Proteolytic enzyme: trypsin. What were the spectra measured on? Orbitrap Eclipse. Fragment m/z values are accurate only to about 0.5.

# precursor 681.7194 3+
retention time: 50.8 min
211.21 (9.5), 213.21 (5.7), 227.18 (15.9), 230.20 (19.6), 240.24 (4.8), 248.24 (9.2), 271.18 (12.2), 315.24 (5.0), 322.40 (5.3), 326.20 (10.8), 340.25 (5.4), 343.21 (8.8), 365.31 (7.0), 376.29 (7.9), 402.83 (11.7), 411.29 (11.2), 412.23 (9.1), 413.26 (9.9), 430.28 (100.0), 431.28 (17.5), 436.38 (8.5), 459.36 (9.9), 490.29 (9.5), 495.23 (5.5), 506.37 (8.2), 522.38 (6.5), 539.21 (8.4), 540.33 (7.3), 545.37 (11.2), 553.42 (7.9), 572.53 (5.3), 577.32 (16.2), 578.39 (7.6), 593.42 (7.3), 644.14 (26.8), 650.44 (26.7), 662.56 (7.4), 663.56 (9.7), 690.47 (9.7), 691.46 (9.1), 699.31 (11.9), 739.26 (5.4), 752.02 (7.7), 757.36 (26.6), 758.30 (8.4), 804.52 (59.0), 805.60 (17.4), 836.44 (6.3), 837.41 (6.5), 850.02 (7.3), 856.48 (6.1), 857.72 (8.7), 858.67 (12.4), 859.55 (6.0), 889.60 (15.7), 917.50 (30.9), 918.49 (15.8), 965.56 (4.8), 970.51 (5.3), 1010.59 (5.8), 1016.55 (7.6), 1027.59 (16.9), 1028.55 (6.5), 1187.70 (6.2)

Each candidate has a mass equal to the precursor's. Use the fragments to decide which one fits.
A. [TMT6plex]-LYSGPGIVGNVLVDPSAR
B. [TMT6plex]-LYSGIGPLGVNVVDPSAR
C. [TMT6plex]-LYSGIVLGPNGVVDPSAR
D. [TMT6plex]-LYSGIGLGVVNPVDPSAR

It's A: [TMT6plex]-LYSGPGIVGNVLVDPSAR.

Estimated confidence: firm
Peak assignments: 430.28 -> y4, 545.37 -> y5, 757.36 -> y7, 856.48 -> y8, 970.51 -> y9, 1027.59 -> y10, 343.21 -> b1, 506.37 -> b2, 593.42 -> b3, 650.44 -> b4, 804.52 -> b6, 917.50 -> b7, 1016.55 -> b8, 1187.70 -> b10, 413.26 -> y4-17, 1010.59 -> y10-17, 889.60 -> a7, 644.14 -> b11^2 or y6, 431.28 -> y4 iso1, 758.30 -> y7 iso1, 805.60 -> b6 iso1, 918.49 -> b7 iso1, 1028.55 -> y10 iso1